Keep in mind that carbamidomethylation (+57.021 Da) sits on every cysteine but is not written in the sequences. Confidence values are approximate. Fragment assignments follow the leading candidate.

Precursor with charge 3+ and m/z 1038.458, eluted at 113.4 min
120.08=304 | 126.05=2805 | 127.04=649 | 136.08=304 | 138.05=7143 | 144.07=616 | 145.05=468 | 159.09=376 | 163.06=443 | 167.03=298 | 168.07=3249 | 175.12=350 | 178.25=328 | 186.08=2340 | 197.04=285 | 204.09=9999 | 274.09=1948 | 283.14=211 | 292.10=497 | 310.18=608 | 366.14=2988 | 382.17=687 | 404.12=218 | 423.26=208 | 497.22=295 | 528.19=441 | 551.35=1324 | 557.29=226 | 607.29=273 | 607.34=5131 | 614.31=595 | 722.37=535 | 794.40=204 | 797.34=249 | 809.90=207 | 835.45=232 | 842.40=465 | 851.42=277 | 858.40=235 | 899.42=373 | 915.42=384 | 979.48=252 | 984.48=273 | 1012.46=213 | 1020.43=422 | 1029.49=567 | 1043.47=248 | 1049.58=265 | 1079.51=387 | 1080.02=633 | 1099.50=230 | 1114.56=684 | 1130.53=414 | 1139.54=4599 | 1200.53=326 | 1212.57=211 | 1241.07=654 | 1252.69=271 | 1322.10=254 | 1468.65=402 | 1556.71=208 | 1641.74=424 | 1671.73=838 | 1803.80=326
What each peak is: 204.09: HexNAc, 138.05: HexNAc fragment, 607.34: y5, 1139.54: Y1++, 168.07: HexNAc-2H2O, 366.14: HexHexNAc, 186.08: HexNAc-H2O, 1241.07: Y2++, 144.07: HexNAc fragment, 310.18: y2, 722.37: y6, 528.19: Hex2HexNAc, 1468.65: b11, 159.09: immonium W, 120.08: immonium F, 136.08: immonium Y, 497.22: b3, 1049.58: y9, 1322.10: Y3++, 797.34: b5, 835.45: y7, 283.14: a2, 1212.57: Y1+Fuc++, 423.26: y3
Proposed sequence: YFWYHNDTLLDPSLYK plus an N-glycan near 1038 Da; its composition is open
Posterior probability: 90%

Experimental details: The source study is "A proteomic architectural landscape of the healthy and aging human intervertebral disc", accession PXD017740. Species of origin: Homo sapiens. Sample details: material: intervertebral disc; extract: 4M guanidine hydrochloride extract, tryptic peptides; fraction: high pH reversed-phase fraction 2. The sample was digested using trypsin. Recorded with HCD fragmentation (instrument: Orbitrap Fusion Lumos).